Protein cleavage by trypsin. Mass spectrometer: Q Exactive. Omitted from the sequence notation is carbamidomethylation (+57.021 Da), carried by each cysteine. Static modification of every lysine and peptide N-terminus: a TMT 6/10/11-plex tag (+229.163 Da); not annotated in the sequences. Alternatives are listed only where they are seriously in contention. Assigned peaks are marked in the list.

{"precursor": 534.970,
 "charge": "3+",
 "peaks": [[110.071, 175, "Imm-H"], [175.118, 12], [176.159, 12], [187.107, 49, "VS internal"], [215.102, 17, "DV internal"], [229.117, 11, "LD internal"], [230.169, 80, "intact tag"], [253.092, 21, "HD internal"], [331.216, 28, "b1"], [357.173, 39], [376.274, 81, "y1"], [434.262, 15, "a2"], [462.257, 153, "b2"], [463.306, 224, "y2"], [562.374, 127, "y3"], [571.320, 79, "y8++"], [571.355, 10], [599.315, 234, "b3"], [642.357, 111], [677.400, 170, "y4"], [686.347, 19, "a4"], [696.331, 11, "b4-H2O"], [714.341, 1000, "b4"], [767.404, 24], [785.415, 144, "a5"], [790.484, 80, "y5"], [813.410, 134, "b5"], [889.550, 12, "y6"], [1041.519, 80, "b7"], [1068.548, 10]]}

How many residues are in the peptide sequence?
Its length is 10 residues.

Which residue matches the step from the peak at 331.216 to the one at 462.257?
A difference of 131.041 is observed; it matches methionine (M), residue mass 131.040.

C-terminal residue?
Lysine, written K.

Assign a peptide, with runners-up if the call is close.
TMHDVLDVSK, 0.99